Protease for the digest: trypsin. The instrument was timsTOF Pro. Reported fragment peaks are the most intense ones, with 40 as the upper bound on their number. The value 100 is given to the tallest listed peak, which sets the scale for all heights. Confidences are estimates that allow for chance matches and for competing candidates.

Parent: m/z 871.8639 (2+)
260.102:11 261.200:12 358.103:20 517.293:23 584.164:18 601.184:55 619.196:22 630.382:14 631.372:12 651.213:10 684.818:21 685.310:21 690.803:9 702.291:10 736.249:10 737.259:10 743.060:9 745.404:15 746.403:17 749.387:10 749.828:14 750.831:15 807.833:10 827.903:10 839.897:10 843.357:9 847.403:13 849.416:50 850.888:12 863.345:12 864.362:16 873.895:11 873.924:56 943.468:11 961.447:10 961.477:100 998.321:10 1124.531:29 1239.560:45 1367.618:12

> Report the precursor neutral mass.
Neutral mass: 1741.713 Da; formula: (m/z − 1.00728) × 2.

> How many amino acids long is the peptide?
It contains 14 residues.

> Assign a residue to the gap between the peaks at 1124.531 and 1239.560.
Here the gap is 115.029, a match for aspartate (D) with its residue mass of 115.027.

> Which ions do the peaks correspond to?
517.29 = y4, 630.38 = y5 +L, 745.40 = y6 +D, 961.48 = y8 +SE, 1124.53 = y9 +Y, 1239.56 = y10 +D, 1367.62 = y11 +Q, 749.83 = y12 2+ +M, 619.20 = b5, 998.32 = b8 +YSE, 943.47 = y8-H2O, 358.10 = b3-H2O, 601.18 = b5-H2O, 863.35 = p-NH3 2+, 260.10 = internal MQ

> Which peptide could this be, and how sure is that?
EDMQDYSEDLQEIK
Confidence in the match: very strong

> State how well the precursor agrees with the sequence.
Theoretical m/z = 871.8749, thus error = -12.6 ppm.